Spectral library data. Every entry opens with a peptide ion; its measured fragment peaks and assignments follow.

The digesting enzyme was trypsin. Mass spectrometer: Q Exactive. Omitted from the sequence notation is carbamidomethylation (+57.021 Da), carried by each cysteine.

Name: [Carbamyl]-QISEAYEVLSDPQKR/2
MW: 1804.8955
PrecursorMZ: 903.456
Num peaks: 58
101.071 25 imm. Q
136.075 42 imm. Y
144.077 94 a1
172.072 729 b1
173.055 32
175.119 184 y1
199.072 34
199.181 122
214.155 31
215.138 27
227.175 324
244.093 29
268.131 26 b2-NH3
285.155 327 b2
288.119 114 int. SEA
328.224 29
337.150 40
340.259 128
354.176 136 b3-H2O
372.189 99 b3
401.202 45 int. ISEA
407.155 33
411.262 30
466.191 28
478.193 42
483.220 210 b4-H2O
484.209 87 b4-NH3
501.229 120 b4
511.298 28 y4-NH3
528.325 999 y4
555.239 49 b5-NH3
572.270 269 b5
617.834 30 y10 2+
643.350 81 y5
730.385 245 y6
735.332 86 b6
761.879 37
817.932 45 y14 2+
818.426 50 y14 2+ M+1
843.467 359 y7
864.375 35 b7
873.443 49
881.952 38
894.940 90 prec-NH3 2+
942.528 272 y8
1022.477 360
1071.584 370 y9
1150.514 39
1234.644 426 y10
1251.583 100
1305.679 212 y11
1352.631 180
1434.712 142 y12
1435.733 46
1465.707 41
1466.724 48
1521.744 233 y13
1634.825 81 y14
Estimated probability: 0.90